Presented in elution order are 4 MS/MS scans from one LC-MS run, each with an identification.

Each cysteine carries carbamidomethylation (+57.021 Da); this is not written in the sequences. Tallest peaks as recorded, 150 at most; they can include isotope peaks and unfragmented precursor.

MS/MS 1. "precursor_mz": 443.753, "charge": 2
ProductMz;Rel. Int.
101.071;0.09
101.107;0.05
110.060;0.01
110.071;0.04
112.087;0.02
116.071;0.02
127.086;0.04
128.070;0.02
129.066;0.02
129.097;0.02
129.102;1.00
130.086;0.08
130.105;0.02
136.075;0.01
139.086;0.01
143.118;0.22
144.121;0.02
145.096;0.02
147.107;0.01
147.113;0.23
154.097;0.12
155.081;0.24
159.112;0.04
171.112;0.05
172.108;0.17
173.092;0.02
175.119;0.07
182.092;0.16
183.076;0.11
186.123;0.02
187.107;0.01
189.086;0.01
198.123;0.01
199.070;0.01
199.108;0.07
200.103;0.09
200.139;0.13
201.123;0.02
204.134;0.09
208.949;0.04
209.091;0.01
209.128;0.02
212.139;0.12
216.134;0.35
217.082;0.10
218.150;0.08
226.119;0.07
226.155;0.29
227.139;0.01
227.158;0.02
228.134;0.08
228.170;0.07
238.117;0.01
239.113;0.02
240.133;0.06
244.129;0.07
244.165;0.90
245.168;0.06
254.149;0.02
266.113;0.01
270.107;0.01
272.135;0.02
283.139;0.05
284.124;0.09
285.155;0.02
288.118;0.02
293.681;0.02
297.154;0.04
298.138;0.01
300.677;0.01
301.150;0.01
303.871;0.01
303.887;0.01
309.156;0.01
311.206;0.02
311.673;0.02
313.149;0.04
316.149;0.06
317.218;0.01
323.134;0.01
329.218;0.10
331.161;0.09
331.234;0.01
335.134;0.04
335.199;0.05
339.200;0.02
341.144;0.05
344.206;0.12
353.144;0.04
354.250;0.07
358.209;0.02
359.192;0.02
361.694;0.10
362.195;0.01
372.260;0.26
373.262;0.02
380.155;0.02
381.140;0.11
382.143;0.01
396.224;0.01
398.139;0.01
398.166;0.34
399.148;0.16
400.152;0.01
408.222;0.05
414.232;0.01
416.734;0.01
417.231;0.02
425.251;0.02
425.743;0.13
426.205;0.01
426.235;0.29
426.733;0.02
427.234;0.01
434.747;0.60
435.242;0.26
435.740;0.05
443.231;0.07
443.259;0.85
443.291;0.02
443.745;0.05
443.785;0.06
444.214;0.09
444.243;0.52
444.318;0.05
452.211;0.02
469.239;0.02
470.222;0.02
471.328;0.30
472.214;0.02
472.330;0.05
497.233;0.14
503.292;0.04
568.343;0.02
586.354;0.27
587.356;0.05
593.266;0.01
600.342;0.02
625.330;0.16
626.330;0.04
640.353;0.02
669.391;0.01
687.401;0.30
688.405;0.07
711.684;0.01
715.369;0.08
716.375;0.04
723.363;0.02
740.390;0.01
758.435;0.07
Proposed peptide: QATDVKPK - near certain
Peak labels:
101.07 → a1
101.11 → K immonium
129.10 → y1-H2O
130.09 → y1-NH3
130.11 → y1-H2O M+1
145.10 → internal AT-CO
147.11 → y1
155.08 → internal AT-H2O
172.11 → a2
173.09 → internal AT
182.09 → b2-H2O
183.08 → b2-NH3
189.09 → internal TD-CO
199.07 → internal TD-H2O
200.10 → b2
217.08 → internal TD
226.16 → y2-H2O
227.14 → y2-NH3
227.16 → y2-H2O M+1
228.17 → internal VK
244.17 → y2
245.17 → y2 M+1
270.11 → internal ATD-H2O
283.14 → b3-H2O
284.12 → b3-NH3
288.12 → internal ATD
293.68 → y5 2+
298.14 → internal TDV-H2O
301.15 → b3
316.15 → internal TDV
335.20 → y6-H2O 2+
344.21 → y6 2+
354.25 → y3-H2O
361.69 → b7-H2O 2+
362.20 → b7-H2O 2+ M+1
372.26 → y3
373.26 → y3 M+1
398.17 → b4-H2O
399.15 → b4-NH3
400.15 → b4-NH3 M+1
434.75 → precursor-H2O 2+
435.24 → precursor-NH3 2+
435.74 → precursor-NH3 2+ M+1
444.24 → internal TDVK
471.33 → y4
472.33 → y4 M+1
497.23 → b5-H2O
568.34 → y5-H2O
586.35 → y5
587.36 → y5 M+1
625.33 → b6-H2O
626.33 → b6-H2O M+1
669.39 → y6-H2O
687.40 → y6
688.41 → y6 M+1
723.36 → b7-NH3
740.39 → b7
758.44 → y7

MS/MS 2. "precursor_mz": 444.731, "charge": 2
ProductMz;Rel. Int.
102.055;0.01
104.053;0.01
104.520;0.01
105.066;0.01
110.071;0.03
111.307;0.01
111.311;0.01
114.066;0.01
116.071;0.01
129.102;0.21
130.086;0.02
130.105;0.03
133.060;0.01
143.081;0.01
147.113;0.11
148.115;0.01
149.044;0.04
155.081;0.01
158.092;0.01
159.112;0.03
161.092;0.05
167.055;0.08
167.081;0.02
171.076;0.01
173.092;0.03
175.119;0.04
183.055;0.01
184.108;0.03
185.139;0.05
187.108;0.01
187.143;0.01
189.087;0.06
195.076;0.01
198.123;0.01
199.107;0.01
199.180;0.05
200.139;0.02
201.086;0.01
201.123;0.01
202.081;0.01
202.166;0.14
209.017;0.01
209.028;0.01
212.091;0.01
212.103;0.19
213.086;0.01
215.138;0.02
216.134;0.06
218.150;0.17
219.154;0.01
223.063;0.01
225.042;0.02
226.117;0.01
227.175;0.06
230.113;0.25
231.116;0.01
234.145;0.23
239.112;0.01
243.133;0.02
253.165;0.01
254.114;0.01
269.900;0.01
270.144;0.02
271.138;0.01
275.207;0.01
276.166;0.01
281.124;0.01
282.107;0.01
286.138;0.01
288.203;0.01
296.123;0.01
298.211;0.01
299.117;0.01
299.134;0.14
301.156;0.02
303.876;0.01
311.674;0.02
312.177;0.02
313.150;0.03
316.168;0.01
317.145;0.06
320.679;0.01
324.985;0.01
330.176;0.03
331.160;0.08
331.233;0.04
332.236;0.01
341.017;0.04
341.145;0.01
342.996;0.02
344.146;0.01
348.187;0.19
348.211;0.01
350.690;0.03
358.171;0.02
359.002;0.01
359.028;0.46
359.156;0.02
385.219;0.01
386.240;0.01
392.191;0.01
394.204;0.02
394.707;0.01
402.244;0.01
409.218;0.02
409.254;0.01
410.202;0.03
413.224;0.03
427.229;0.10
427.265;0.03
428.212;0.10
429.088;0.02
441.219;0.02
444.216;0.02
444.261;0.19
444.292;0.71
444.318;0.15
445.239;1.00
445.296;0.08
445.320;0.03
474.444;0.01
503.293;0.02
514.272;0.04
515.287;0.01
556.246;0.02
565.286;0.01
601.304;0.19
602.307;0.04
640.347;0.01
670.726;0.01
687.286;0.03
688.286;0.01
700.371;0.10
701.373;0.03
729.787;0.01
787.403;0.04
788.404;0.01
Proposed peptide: TSVSTHTR - near certain
Peak labels:
110.07 → H immonium
158.09 → y1-NH3
161.09 → a2
171.08 → b2-H2O
175.12 → y1
189.09 → b2
270.14 → b3-H2O
276.17 → y2
301.16 → y5 2+
350.69 → y6 2+
394.20 → y7 2+
394.71 → y7 2+ M+1
413.22 → y3
514.27 → y4
601.30 → y5
602.31 → y5 M+1
700.37 → y6
701.37 → y6 M+1
787.40 → y7
788.40 → y7 M+1

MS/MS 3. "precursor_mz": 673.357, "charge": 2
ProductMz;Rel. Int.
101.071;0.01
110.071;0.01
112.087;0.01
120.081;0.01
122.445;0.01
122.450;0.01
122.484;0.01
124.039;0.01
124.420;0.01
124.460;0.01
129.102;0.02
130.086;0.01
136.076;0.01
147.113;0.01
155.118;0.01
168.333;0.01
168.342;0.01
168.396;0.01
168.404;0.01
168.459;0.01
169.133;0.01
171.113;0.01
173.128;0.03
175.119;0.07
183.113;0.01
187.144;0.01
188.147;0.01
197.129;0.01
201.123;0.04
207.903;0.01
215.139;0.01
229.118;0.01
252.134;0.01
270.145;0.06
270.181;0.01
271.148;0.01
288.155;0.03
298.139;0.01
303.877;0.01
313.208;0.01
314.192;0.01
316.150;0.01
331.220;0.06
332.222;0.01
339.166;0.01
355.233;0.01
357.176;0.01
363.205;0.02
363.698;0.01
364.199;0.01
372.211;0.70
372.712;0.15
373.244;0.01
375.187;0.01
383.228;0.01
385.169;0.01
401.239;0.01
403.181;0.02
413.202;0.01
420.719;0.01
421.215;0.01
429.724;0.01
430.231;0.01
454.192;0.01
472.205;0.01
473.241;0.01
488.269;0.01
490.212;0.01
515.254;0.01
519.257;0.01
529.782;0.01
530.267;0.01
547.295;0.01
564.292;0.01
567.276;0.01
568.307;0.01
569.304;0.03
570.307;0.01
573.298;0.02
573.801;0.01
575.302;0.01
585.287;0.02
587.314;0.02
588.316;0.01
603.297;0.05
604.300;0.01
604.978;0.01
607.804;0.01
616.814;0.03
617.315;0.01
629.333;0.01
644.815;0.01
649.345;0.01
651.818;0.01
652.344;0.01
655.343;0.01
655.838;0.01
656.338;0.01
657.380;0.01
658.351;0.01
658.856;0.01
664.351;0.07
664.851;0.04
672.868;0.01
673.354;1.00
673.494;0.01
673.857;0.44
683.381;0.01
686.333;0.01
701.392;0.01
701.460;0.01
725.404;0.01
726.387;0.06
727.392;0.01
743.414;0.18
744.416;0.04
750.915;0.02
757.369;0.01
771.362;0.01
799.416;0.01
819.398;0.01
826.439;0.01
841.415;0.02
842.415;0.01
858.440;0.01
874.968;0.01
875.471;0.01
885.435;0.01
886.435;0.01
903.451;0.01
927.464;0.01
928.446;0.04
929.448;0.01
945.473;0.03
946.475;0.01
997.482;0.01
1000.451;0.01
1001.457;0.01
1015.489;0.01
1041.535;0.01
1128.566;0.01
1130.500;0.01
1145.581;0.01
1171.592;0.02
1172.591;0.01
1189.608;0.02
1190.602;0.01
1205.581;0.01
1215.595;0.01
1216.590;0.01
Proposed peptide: LSSLSDPVSERR - near certain
Peak labels:
112.09 → R-NH3 immonium
169.13 → internal PV-CO
173.13 → a2
175.12 → y1
183.11 → b2-H2O
197.13 → internal PV
201.12 → b2
270.15 → b3-H2O
271.15 → b3-H2O M+1
288.16 → b3
298.14 → internal LSD-H2O
313.21 → y2-H2O
314.19 → y2-NH3
316.15 → internal LSD
331.22 → y2
332.22 → y2 M+1
363.21 → y6-H2O 2+
363.70 → y6-NH3 2+
364.20 → y6-NH3 2+ M+1
372.21 → y6 2+
372.71 → y6 2+ M+1
373.24 → a4
375.19 → internal SSLS
383.23 → b4-H2O
401.24 → b4
403.18 → internal SLSD
413.20 → internal LSDP
420.72 → y7-H2O 2+
421.22 → y7-NH3 2+
429.72 → y7 2+
473.24 → y8 2+
488.27 → b5
529.78 → y9 2+
530.27 → y4-NH3
547.30 → y4
564.29 → y10-H2O 2+
569.30 → internal PVSER
570.31 → internal PVSER M+1
573.30 → y10 2+
573.80 → y10 2+ M+1
575.30 → a6
585.29 → b6-H2O
603.30 → b6
604.30 → b6 M+1
607.80 → y11-H2O 2+
616.81 → y11 2+
617.32 → y11 2+ M+1
629.33 → y5-NH3
664.35 → precursor-H2O 2+
664.85 → precursor-H2O 2+ M+1
673.35 → precursor 2+
673.86 → precursor 2+ M+1
725.40 → y6-H2O
726.39 → y6-NH3
727.39 → y6-NH3 M+1
743.41 → y6
744.42 → y6 M+1
799.42 → b8
841.42 → y7-NH3
842.42 → y7-NH3 M+1
858.44 → y7
927.46 → y8-H2O
928.45 → y8-NH3
929.45 → y8-NH3 M+1
945.47 → y8
946.48 → y8 M+1
997.48 → b10-H2O
1015.49 → b10
1041.54 → y9-NH3
1128.57 → y10-NH3
1145.58 → y10
1171.59 → b11
1172.59 → b11 M+1
1215.60 → y11-NH3
1216.59 → y11-NH3 M+1

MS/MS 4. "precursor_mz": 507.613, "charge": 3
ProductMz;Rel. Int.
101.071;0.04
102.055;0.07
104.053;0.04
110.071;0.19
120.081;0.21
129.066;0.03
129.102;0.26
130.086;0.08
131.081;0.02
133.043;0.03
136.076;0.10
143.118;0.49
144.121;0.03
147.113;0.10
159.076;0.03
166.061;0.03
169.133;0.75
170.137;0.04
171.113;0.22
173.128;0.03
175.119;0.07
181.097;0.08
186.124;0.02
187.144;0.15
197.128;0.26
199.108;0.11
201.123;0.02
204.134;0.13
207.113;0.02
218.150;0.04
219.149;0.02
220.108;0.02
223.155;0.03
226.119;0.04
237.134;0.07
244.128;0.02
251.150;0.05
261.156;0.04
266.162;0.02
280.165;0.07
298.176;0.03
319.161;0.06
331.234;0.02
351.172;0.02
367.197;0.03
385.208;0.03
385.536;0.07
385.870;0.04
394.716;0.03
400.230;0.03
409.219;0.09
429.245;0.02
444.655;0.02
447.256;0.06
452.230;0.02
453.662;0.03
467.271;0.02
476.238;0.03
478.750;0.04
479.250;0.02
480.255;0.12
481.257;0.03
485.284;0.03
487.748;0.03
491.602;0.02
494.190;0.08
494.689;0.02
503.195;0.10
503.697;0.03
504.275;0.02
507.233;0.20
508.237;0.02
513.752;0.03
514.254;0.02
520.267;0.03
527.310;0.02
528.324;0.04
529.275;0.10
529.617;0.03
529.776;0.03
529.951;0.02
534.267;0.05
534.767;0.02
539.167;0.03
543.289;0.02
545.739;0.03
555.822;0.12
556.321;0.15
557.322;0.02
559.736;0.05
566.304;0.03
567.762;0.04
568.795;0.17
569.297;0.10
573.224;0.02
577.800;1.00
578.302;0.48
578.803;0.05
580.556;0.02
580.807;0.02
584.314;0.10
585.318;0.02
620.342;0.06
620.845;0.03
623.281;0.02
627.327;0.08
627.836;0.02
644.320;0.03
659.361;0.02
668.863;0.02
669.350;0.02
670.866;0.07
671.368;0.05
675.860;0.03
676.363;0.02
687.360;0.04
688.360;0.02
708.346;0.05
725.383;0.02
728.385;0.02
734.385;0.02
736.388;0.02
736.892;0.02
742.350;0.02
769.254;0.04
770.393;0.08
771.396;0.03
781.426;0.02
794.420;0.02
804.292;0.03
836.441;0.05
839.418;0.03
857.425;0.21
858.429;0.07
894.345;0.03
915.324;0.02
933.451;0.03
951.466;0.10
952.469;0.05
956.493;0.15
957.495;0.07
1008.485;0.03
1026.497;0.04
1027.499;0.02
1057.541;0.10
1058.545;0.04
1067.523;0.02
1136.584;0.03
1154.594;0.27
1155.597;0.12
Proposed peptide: AVPVPTVSWHKDGK - near certain
Peak labels:
110.07 → H immonium
129.10 → y1-H2O
130.09 → y1-NH3
143.12 → a2
144.12 → a2 M+1
147.11 → y1
169.13 → internal VP-CO
170.14 → internal VP-CO M+1
171.11 → b2
173.13 → internal TV-CO
181.10 → internal PT-H2O
186.12 → y2-H2O
197.13 → internal VP
199.11 → internal PT
201.12 → internal TV
204.13 → y2
244.13 → internal KD
266.16 → internal HK
280.17 → internal VPT-H2O
298.18 → internal VPT
319.16 → y3
385.21 → internal PTVS
429.25 → y4-H2O
447.26 → y4
478.75 → y8 2+
479.25 → y8 2+ M+1
520.27 → y9-H2O 2+
529.28 → y9 2+
529.78 → y9 2+ M+1
566.30 → y5-H2O
568.80 → y10-H2O 2+
569.30 → y10-H2O 2+ M+1
577.80 → y10 2+
578.30 → y10 2+ M+1
578.80 → y10 2+ M+2
584.31 → y5
585.32 → y5 M+1
675.86 → y12 2+
676.36 → y12 2+ M+1
708.35 → internal PTVSWH
770.39 → y6
771.40 → y6 M+1
839.42 → y7-H2O
857.43 → y7
858.43 → y7 M+1
956.49 → y8
957.50 → y8 M+1
1057.54 → y9
1058.55 → y9 M+1
1136.58 → y10-H2O
1154.59 → y10
1155.60 → y10 M+1

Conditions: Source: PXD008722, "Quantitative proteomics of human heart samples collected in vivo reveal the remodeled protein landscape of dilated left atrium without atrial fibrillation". The sample was sourced from Homo sapiens. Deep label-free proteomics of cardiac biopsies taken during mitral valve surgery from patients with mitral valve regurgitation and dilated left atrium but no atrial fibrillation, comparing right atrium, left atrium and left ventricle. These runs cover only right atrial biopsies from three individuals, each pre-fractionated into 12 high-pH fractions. The sample: material: right atrium biopsy; clinical group: mitral valve regurgitation; fraction: 4. Proteolysis: trypsin. These are HCD spectra acquired on Q Exactive.